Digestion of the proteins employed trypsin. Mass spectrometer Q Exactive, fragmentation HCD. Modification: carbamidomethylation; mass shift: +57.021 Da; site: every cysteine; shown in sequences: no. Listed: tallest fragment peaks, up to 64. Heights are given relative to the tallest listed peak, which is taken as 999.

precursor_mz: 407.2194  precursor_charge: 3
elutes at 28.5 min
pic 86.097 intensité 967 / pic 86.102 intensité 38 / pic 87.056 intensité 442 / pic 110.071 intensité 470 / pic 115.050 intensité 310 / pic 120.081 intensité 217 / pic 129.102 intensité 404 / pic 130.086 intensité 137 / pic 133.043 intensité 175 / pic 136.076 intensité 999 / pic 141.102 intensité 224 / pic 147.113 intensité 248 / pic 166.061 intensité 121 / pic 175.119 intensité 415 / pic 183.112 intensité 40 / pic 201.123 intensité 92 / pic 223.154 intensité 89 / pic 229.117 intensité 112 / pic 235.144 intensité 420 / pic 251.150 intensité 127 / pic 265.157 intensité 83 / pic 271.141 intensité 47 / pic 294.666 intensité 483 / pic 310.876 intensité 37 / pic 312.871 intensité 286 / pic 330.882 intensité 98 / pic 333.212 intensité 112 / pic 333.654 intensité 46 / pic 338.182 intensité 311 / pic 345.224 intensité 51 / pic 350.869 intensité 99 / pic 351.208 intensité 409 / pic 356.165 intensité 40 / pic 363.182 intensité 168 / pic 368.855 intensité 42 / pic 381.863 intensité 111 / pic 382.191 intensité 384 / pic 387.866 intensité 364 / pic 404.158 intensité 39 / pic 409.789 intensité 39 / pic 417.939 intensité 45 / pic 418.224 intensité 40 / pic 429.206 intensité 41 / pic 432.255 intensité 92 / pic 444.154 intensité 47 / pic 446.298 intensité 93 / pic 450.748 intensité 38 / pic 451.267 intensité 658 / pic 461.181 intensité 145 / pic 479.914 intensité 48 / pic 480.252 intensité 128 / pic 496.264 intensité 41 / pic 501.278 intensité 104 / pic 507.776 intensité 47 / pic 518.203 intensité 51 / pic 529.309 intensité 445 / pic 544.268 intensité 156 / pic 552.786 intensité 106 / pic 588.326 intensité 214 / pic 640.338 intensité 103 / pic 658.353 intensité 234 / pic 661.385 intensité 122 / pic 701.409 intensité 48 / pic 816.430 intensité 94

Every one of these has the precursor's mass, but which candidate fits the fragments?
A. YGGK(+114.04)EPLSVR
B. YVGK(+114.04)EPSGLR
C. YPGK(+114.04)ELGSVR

Option B: YVGK(+114.04)EPSGLR.

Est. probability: 99%
Annotated peaks: 86.097: L/I immonium, 136.076: Y immonium, 175.119: y1, 235.144: a2, 265.157: y5++, 345.224: y3, 429.206: b7-H2O++, 432.255: y4, 450.748: y7++, 529.309: y5, 640.338: y6-H2O, 658.353: y6